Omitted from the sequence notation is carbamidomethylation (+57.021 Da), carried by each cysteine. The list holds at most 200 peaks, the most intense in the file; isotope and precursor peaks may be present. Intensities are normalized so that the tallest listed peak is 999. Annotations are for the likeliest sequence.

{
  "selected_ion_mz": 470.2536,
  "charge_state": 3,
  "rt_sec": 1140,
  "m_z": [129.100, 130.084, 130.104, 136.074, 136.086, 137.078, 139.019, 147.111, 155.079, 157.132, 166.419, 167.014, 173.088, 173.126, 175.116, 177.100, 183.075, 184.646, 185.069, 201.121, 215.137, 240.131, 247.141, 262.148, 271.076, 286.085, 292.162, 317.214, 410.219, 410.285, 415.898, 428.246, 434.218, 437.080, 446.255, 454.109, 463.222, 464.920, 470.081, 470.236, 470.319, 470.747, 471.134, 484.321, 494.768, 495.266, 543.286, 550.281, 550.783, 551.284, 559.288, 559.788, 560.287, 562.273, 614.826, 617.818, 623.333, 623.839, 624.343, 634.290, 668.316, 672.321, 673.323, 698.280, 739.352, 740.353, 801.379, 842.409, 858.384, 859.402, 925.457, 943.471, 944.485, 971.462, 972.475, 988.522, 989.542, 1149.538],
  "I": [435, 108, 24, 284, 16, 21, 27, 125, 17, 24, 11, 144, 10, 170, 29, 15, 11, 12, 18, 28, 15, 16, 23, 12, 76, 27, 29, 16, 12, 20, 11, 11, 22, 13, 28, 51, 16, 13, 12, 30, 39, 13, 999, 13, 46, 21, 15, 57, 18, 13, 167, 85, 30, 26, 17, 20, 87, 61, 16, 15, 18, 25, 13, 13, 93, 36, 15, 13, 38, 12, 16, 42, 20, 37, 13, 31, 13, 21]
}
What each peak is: 129.100 y(1)-H2O, 136.074 Y immonium, 559.288 y(10)^2, 147.111 y(1), 130.084 y(1)-NH3, 623.333 y(11)^2, 559.788 y(10)^2 isotope, 623.839 y(11)^2 isotope, 550.281 y(10)-H2O^2, 494.768 y(9)^2, 988.522 y(9), 560.287 y(10)^2 2nd isotope, 292.162 b(2), 446.255 y(4), 130.104 y(1)-H2O isotope, 495.266 y(9)^2 isotope, 137.078 Y immonium isotope, 1149.538 b(10), 550.783 y(10)-H2O^2 isotope, 614.826 y(11)-NH3^2, 317.214 y(3), 624.343 y(11)^2 2nd isotope, 551.284 y(10)-H2O^2 2nd isotope, 428.246 y(4)-H2O
Proposed sequence: YKEGLTRDEGIK, secure
PTMs: none; Formula: C61H101N17O21; Theoretical neutral mass: 1407.7358 Da; Error: +2.3 ppm; Bonds covered: 7 of 11; Precursor neutral mass: 1407.739 Da; Order taken from the database: G4-D8

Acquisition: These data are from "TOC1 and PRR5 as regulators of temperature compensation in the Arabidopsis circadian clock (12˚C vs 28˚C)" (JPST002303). The sample originates from Arabidopsis thaliana. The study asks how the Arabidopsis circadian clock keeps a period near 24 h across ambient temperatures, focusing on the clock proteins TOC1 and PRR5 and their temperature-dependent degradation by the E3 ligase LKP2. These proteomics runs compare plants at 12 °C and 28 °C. Digested with trypsin. The fragmentation method was HCD, and the measurements were made on Orbitrap Exploris 480.